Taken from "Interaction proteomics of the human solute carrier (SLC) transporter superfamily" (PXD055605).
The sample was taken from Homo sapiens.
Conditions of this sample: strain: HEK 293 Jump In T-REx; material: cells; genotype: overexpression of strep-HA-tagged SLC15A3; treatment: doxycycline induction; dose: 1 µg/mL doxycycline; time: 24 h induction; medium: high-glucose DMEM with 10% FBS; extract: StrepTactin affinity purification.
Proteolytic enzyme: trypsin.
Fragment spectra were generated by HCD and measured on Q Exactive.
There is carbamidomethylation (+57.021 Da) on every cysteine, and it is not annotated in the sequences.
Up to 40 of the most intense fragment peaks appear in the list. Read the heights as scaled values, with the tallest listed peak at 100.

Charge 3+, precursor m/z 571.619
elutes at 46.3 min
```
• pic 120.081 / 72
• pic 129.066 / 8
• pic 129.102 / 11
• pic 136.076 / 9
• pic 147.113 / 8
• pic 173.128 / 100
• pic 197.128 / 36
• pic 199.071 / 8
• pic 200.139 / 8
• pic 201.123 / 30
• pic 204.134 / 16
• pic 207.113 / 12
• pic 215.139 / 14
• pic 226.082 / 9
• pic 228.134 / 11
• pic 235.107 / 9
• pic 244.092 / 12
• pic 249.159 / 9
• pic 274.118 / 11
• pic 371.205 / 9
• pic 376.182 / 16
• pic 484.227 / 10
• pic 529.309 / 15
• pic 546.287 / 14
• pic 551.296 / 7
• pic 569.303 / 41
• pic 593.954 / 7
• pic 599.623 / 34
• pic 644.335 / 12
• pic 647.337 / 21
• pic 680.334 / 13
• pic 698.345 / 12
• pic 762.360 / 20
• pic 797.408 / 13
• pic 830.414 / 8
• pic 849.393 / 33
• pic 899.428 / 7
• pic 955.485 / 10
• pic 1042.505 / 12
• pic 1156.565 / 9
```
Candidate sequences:
1. SLENLNSGTVEPTHSK (99%)
Modified residues: none
Elemental formula: C71H117N21O28
Monoisotopic mass: 1711.8377 Da
Bonds covered: 9 of 15
Source protein: Bifunctional 3'-5' exonuclease/ATP-dependent helicase WRN (WRN, Q14191)
Protein positions: 478-493
Organism: Homo sapiens
Observed mass: 1711.835 Da
Annotation: y1-H2O at 129.102, y1 at 147.113, a2 at 173.128, b2 at 201.123, y3 at 371.205, y5-H2O at 551.296, y5 at 569.303, y6-H2O at 680.334, y6 at 698.345, y7 at 797.408, y9 at 955.485, y10 at 1042.505, y11 at 1156.565